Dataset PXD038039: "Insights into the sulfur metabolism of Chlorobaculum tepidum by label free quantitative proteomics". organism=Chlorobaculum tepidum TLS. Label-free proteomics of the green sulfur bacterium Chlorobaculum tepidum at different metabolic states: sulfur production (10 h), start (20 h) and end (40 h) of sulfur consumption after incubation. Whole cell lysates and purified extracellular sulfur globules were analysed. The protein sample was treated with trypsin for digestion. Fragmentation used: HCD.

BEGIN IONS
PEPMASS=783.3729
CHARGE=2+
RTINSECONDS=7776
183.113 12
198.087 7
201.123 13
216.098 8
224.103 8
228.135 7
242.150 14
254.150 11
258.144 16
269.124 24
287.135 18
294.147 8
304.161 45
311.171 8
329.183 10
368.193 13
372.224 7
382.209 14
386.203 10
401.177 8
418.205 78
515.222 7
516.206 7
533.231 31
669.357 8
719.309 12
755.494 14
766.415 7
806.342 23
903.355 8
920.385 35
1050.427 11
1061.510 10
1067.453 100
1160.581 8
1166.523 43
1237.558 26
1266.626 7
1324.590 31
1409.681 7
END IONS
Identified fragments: 183.113 int(IS-H2O), 201.123 int(IS), 242.150 b3, 258.144 int(SAV), 287.135 y2-NH3, 304.161 y2, 311.171 b4-H2O, 329.183 b4, 382.209 b5-H2O, 401.177 y3-NH3, 418.205 y3, 515.222 y4-H2O, 516.206 y4-NH3, 533.231 y4, 719.309 y5, 806.342 y6, 903.355 y7-NH3, 920.385 y7, 1050.427 y8-NH3, 1067.453 y8, 1166.523 y9, 1237.558 y10, 1324.590 y11
Putative peptide: GAISAVFNSWN[+0.9840]NER - fair; GAISAVFNSWNN[+0.9840]ER - speculative
The peaks do not settle the modification site.
Protein match: Pyruvate, phosphate dikinase (ppd, Q8KBV0); Taxon: Chlorobaculum tepidum; Measured neutral mass: 1564.731 Da